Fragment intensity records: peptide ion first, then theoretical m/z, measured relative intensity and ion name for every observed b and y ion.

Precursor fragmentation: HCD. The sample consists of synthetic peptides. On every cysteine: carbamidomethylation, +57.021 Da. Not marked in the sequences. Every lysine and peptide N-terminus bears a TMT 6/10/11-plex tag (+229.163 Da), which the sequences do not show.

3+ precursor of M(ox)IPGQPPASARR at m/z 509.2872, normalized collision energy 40
175.119	90	y1
201.632	2	y3++
245.148	2	y4++
280.667	2	y5++
329.193	70	y6++
331.220	4	y2
377.206	52	b1
377.720	100	y7++
402.257	4	y3
441.749	1	y8++
470.260	3	y9++
489.289	13	y4
490.290	88	b2
518.786	36	y10++
560.326	17	y5
575.328	6	y11++
644.364	32	b4
657.379	70	y6
676.371	3	b11++
754.432	48	y7
772.422	20	b5
882.490	6	y8
939.512	4	y9
1036.565	6	y10
1037.565	4	b8

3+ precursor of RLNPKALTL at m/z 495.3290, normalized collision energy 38
132.102	31	y1
193.639	27	b1++
233.150	100	y2
250.181	6	b2++
307.203	39	b3++
346.234	4	y3
355.729	6	b4++
386.271	31	b1
436.294	8	y6++
493.316	4	y7++
499.355	8	b2
534.358	69	b5++
549.858	10	y8++
569.877	96	b6++
613.398	26	b3
626.419	51	b7++
676.943	12	b8++
710.451	14	b4
774.529	4	y5
871.581	14	y6
985.624	4	y7

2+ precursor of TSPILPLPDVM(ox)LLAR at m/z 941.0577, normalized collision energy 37
175.119	23	y1
246.156	5	y2
331.218	53	b1
359.240	5	y3
418.250	79	b2
472.324	7	y4
515.303	4	b3
522.299	5	y9++
628.387	74	b4
718.428	18	y6
741.471	100	b5
838.524	5	b6
930.508	7	y8
951.608	40	b7
1140.645	19	y10
1163.687	18	b9
1253.729	4	y11
1262.756	4	b10
1463.865	5	y13
1550.897	2	y14

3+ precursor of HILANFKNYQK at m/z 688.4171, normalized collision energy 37
367.229	100	b1
376.276	75	y1
480.313	55	b2
504.334	30	y2
569.853	21	y5++
593.397	41	b3
643.387	9	y6++
664.434	24	b4
667.398	45	y3
698.927	14	b8++
700.409	20	y7++
735.927	34	y8++
778.477	16	b5
781.441	39	y4
792.469	58	y9++
844.488	10	b10++
849.011	65	y10++
1138.698	11	y5